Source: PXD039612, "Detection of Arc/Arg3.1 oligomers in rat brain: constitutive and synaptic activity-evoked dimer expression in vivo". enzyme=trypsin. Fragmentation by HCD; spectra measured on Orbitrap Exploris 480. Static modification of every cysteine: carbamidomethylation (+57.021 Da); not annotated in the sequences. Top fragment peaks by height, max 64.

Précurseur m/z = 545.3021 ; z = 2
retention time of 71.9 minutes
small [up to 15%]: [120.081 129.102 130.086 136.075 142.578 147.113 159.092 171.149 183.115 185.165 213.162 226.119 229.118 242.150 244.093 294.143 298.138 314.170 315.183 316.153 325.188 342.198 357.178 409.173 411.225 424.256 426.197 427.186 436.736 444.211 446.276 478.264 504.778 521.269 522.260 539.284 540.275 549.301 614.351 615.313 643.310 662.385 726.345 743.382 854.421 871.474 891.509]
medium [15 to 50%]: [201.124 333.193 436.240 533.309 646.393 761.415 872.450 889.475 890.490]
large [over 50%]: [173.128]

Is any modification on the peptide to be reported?
No, none to report.

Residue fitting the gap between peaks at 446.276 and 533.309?
The match is serine (S): gap 87.033, residue mass 87.032.

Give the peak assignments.
147.113  y1 +K
333.193  y2 +W
446.276  y3 +L
533.309  y4 +S
646.393  y5 +I
761.415  y6 +D
889.475  y7 +Q
201.124  b2 +SL
444.211  b4 +QD
129.102  y1-H2O
130.086  y1-NH3
315.183  y5-NH3^2
871.474  y7-H2O
872.450  y7-NH3
436.240  y7-H2O^2
183.115  b2-H2O
426.197  b4-H2O
427.186  b4-NH3
539.284  b5-H2O
173.128  a2
229.118  int(DI)
242.150  int(LQ)
244.093  int(QD)
298.138  int(DIS-H2O)
316.153  int(DIS)
357.178  int(LQD)
159.092  immonium W

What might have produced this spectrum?
SLQDISLWK - 0.99

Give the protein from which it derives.
Tubulin-specific chaperone E (Tbce, Q5FVQ9), residues 128 to 136; the same sequence is also encoded elsewhere (other genes: 1).

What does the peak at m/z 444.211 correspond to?
mz=444.211; ion=b4; description=the first 4 residues (SLQD), charge 1+

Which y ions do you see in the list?
y1, y2, y3, y4, y5, y6 and y7.